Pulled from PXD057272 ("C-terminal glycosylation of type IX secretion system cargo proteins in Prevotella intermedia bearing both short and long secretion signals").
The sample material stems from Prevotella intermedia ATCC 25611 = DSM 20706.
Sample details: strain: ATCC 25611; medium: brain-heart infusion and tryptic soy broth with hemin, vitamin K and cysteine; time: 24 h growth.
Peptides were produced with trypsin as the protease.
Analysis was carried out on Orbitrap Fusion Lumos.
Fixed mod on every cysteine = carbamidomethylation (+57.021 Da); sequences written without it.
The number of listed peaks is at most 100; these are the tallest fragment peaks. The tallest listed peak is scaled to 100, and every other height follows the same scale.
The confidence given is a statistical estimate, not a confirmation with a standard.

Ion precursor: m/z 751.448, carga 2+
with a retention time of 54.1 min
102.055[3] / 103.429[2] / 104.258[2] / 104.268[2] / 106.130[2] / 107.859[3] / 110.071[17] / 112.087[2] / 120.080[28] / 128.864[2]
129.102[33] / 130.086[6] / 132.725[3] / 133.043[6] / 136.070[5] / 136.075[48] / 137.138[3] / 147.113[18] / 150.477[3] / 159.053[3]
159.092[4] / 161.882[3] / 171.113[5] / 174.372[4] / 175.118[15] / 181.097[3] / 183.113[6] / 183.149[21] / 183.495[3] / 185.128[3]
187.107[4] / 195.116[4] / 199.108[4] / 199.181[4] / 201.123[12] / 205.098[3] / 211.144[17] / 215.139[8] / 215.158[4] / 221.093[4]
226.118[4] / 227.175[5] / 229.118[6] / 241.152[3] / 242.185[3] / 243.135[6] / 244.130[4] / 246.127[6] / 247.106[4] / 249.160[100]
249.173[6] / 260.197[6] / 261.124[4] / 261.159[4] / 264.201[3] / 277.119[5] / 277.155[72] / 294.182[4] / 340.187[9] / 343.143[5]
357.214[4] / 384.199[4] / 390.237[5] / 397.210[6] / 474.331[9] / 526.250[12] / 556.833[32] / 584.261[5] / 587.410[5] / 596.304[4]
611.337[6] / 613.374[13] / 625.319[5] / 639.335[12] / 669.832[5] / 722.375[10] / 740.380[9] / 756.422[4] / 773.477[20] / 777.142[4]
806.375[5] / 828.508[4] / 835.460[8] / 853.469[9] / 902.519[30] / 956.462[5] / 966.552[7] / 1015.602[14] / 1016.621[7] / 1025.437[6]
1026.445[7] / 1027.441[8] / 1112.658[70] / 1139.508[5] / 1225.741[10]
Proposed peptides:
1) YILPLEGEITLLK 0.99
Chemical formula: C72H120N14O20; Neutral mass: 1500.881 Da
What each peak is:
- imm(E), 102.06
- y1-H2O, 129.10
- y1-NH3, 130.09
- imm(Y), 136.08
- y1, 147.11
- internal-LP-CO, 183.15
- internal-IL-CO, 199.18
- internal-LP, 211.14
- internal-IT, 215.14
- internal-IL, 227.18
- y2-H2O, 242.19
- internal-LE, 243.14
- a2, 249.16
- y2, 260.20
- b2, 277.16
- internal-PLE, 340.19
- b3, 390.24
- internal-PLEG, 397.21
- y4, 474.33
- internal-PLEGE, 526.25
- y10 2+, 556.83
- y5, 587.41
- y11 2+, 613.37
- internal-PLEGEI, 639.34
- y7, 773.48
- y8, 902.52
- y9, 1015.60
- y10, 1112.66
- y11, 1225.74